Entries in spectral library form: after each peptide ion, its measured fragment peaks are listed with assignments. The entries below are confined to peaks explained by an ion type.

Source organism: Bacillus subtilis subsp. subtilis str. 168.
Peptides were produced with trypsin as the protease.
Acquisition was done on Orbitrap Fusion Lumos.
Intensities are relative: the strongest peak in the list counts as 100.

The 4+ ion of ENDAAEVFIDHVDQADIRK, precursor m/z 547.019
- 120.081(16) (F immonium)
- 173.092(10) (internal AE-CO)
- 201.087(23) (internal AE)
- 226.082(35) (b2-H2O)
- 341.109(48) (b3-H2O)
- 412.146(40) (b4-H2O)
- 416.298(16) (y3)
- 483.184(16) (b5-H2O)
- 486.256(30) (y12+++)
- 519.280(28) (y13+++)
- 531.325(10) (y4)
- 541.292(15) (y9++)
- 542.516(31) (p-H2O++++)
- 542.767(35) (p-NH3++++)
- 562.294(34) (y14+++)
- 585.973(100) (y15+++)
- 598.805(21) (y10++)
- 609.651(17) (y16+++)
- 609.986(23) (y16+++ 13C)
- 647.994(25) (y17+++)
- 655.347(22) (y11++)
- 655.848(22) (y11++ 13C)
- 728.881(67) (y12++)
- 778.415(41) (y13++)
- 778.917(45) (y13++ 13C)
- 842.936(16) (y14++)
- 878.454(12) (y15++)
Confidence: 0.99